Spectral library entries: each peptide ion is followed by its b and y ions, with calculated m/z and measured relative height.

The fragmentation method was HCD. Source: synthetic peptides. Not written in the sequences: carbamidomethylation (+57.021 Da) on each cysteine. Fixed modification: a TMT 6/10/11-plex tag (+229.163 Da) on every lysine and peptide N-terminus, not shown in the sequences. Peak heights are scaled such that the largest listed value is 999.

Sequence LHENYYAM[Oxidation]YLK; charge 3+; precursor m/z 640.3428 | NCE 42
240.660 130 b2++
305.182 270 b3++
343.254 190 b1
362.203 999 b4++
376.276 500 y1
443.735 330 b5++
480.313 270 b2
489.360 350 y2
525.266 40 b6++
560.785 20 b7++
609.356 150 b3
652.423 220 y3
723.399 210 b4
799.459 20 y4
870.496 10 y5
886.462 80 b5
1049.525 20 b6

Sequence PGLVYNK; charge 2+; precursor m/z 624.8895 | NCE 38
376.276 549 y1
384.244 470 b2
490.319 549 y2
497.328 939 b3
596.397 729 b4
653.382 999 y3
752.450 539 y4
759.460 240 b5
865.534 130 y5
873.503 200 b6
922.556 190 y6

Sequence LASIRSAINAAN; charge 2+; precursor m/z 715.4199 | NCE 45
133.061 589 y1
204.098 190 y2
343.254 689 b1
414.291 509 b2
429.274 170 b6++
464.793 200 b7++
501.323 999 b3
521.335 100 b8++
578.356 629 b9++
613.875 150 b10++
614.407 500 b4
649.393 40 b11++
770.509 40 b5
816.432 60 y8
857.541 100 b6
928.578 60 b7
1016.548 40 y10
1087.585 80 y11
1155.705 50 b9

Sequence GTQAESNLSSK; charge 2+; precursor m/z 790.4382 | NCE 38
287.192 470 b1
376.276 919 y1
388.239 609 b2
463.308 579 y2
516.298 789 b3
550.340 999 y3
587.335 400 b4
663.424 490 y4
716.378 839 b5
803.410 460 b6
864.499 739 y6
917.453 899 b7
993.541 400 y7
1030.537 639 b8
1064.578 509 y8
1117.569 350 b9

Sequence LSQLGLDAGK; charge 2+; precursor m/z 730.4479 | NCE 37
343.254 529 b1
376.276 200 y1
430.286 360 b2
433.297 300 y2
504.334 999 y3
558.345 629 b3
619.361 350 y4
671.429 330 b4
728.450 320 b5
732.445 130 y5
789.467 609 y6
841.534 170 b6
902.551 310 y7
956.561 629 b7
1027.599 120 b8
1030.609 80 y8
1084.620 70 b9
1117.641 380 y9

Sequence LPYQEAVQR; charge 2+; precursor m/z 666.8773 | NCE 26
175.119 170 y1
303.178 20 y2
343.254 999 b1
402.246 10 y3
440.307 10 b2
473.283 150 y4
495.754 70 y8++
602.326 30 y5
603.370 30 b3
730.384 40 y6
731.429 40 b4
860.472 90 b5
893.448 30 y7
931.509 80 b6
990.500 849 y8
1030.577 70 b7
1158.636 50 b8

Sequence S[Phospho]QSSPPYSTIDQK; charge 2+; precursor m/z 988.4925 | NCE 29
376.276 300 y1
397.169 230 b1
504.334 999 y2
525.227 30 b2
590.824 10 y8++
612.259 50 b3
619.361 250 y3
639.351 220 y9++
699.291 110 b4
732.445 100 y4
796.344 10 b5
833.493 120 y5
920.525 140 y6
1056.460 30 b7
1083.588 40 y7
1180.641 130 y8
1277.694 729 y9
1357.624 10 b10
1364.726 110 y10
1451.758 80 y11
1472.651 70 b11
1579.817 40 y12

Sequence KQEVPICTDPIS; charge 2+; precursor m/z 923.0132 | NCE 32
219.134 30 y2
316.187 230 y3
431.214 40 y4
577.371 210 b6++
587.428 70 b1
657.386 140 b7++
707.910 50 b8++
715.487 40 b2
765.424 999 b9++
813.950 70 b10++
844.529 240 b3
870.492 50 b11++
902.429 30 y8
943.598 330 b4
1040.651 20 b5
1153.734 70 b6
1313.765 20 b7
1414.813 10 b8
1529.840 80 b9

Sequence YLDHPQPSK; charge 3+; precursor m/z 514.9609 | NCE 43
232.158 10 y2++
280.684 50 y3++
376.276 200 y1
379.705 170 b4++
428.232 20 b5++
463.308 170 y2
492.261 30 b6++
506.318 170 b2
560.361 909 y3
621.345 999 b3
688.419 40 y4
758.403 100 b4
785.472 50 y5

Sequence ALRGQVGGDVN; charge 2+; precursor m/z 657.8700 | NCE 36
133.061 30 y1
232.129 10 y2
301.207 20 b1
378.240 30 b5++
414.291 30 b2
427.774 10 b6++
456.285 20 b7++
484.796 20 b8++
542.309 999 b9++
570.393 10 b3
591.843 60 b10++
627.414 20 b4
755.473 20 b5
901.449 10 y9
911.562 10 b7
968.584 20 b8
1014.533 30 y10
1083.611 100 b9

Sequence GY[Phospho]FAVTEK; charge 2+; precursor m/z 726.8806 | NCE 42
287.192 519 b1
376.276 999 y1
505.318 450 y2
530.221 480 b2
606.366 759 y3
677.290 490 b3
705.434 290 y4
748.327 859 b4
776.472 210 y5
847.395 440 b5
923.540 120 y6
948.443 50 b6
1077.486 100 b7

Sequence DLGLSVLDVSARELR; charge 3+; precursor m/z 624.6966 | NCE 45
175.119 799 y1
287.177 10 y4++
288.203 659 y2
322.696 50 y5++
345.197 609 b1
366.212 70 y6++
415.746 589 y7++
417.246 130 y3
458.281 250 b2
473.259 30 y8++
515.303 999 b3
529.801 30 y9++
573.347 20 y4
579.336 20 y10++
622.852 30 y11++
628.387 689 b4
644.384 30 y5
679.394 30 y12++
707.904 40 y13++
715.419 869 b5
728.422 30 b12++
731.416 50 y6
764.446 80 y14++
792.943 10 b13++
814.487 250 b6
830.484 80 y7
849.485 10 b14++
927.571 50 b7
945.511 50 y8
1042.598 200 b8
1058.595 40 y9
1141.667 20 b9
1157.664 20 y10
1228.699 40 b10
1244.696 30 y11

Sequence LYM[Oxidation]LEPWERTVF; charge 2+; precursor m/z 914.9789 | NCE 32
166.086 40 y1
343.254 519 b1
506.318 230 b2
522.303 220 y4
651.346 50 y5
653.353 110 b3
732.381 150 b9++
766.437 140 b4
782.905 110 b10++
895.480 639 b5
934.478 999 y7
1063.521 180 y8
1176.605 230 y9
1178.612 60 b7
1307.654 90 b8
1323.640 70 y10

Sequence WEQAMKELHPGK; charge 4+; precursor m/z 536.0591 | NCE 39
265.679 689 y3++
334.208 40 y4++
376.276 230 y1
416.250 60 b1
433.297 659 y2
530.350 999 y3
537.962 40 b9+++
545.292 100 b2
616.847 190 b6++
633.900 10 y7++
673.351 90 b3
681.368 799 b7++
699.421 10 y8++
737.910 350 b8++
744.388 90 b4
806.440 90 b9++
875.428 10 b5